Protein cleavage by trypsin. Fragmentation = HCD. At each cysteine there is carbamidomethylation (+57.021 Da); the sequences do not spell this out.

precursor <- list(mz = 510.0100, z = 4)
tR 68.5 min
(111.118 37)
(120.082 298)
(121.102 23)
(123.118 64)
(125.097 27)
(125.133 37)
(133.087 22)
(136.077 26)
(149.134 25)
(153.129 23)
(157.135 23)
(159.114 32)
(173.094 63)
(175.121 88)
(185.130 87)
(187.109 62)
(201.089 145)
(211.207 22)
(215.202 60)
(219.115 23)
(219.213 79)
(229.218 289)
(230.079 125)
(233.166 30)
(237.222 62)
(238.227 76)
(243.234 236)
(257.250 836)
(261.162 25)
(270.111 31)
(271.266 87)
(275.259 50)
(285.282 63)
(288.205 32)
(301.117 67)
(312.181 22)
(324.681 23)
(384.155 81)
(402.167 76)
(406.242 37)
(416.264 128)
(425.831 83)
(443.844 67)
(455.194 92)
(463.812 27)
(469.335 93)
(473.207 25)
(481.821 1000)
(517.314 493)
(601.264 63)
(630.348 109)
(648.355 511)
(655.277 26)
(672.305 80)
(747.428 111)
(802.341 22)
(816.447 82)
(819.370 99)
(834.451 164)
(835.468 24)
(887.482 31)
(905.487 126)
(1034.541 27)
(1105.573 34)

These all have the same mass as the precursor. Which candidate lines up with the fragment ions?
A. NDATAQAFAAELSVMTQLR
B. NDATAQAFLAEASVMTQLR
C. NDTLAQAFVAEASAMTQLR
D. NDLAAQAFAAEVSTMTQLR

Option B: NDATAQAFLAEASVMTQLR.

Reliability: confident
Identified fragments: y1 175.121; y2 288.205; y3 416.264; y4 517.314; y5 648.355; y5^2 324.681; y6 747.428; y7 834.451; y8 905.487; y9 1034.541; y10 1105.573; b2 230.079; b3 301.117; b4 402.167; b5 473.207; b6 601.264; b7 672.305; b8 819.370; y5-H2O 630.348; y7-H2O 816.447; y8-H2O 887.482; b4-H2O 384.155; b5-H2O 455.194; b7-NH3 655.277; b8-NH3 802.341; int(LA-CO) 157.135; int(SV-CO) 159.114; int(AT) 173.094; int(LA) 185.130; int(SV) 187.109; int(AE) 201.089; int(AF) 219.115; int(FL-CO) 233.166; int(FL) 261.162; Imm-F 120.082